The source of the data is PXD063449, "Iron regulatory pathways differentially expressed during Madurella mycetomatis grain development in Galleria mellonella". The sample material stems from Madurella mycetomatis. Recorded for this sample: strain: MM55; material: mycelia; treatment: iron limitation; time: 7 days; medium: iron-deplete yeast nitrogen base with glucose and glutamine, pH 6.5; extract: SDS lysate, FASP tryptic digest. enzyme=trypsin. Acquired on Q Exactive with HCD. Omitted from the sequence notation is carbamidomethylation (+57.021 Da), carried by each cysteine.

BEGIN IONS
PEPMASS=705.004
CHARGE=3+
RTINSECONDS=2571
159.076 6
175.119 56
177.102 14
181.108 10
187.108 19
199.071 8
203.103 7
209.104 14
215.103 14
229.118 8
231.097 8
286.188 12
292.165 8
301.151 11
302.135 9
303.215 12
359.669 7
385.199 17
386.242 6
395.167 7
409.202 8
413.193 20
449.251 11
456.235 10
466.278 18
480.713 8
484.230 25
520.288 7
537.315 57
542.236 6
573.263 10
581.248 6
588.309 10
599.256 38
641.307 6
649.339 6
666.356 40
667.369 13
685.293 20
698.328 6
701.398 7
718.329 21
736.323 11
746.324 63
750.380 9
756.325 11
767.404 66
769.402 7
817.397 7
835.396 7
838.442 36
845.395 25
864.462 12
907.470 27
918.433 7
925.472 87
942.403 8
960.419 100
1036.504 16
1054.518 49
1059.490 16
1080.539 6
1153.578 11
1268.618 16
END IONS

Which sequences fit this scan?
GFAHADFVDVESATEAYKR
Certainty: 0.99

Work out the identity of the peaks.
960.419 -> b9; 925.472 -> y8; 767.404 -> y6; 746.324 -> b7; 537.315 -> y4; 175.119 -> y1; 1054.518 -> y9; 666.356 -> y5; 599.256 -> b6; 838.442 -> y7; 907.470 -> y8-H2O; 484.230 -> b5; 845.395 -> b8; 718.329 -> a7; 413.193 -> b4; 187.108 -> int VD-CO; 466.278 -> y3; 385.199 -> a4; 1059.490 -> b10; 1268.618 -> y11; 1036.504 -> y9-H2O; 209.104 -> int AH; 177.102 -> a2; 215.103 -> int VD; 286.188 -> y2-NH3; 303.215 -> y2; 449.251 -> y3-NH3; 1153.578 -> y10; 456.235 -> a5; 181.108 -> int AH-CO; 750.380 -> y6-NH3; 302.135 -> int ATE; 231.097 -> int TE; 229.118 -> int VE; 942.403 -> b9-H2O; 292.165 -> int YK; 480.713 -> b9^2+; 817.397 -> a8; 203.103 -> int TE-CO; 520.288 -> y4-NH3; 395.167 -> int AHAD; 159.076 -> int SA; 581.248 -> b6-H2O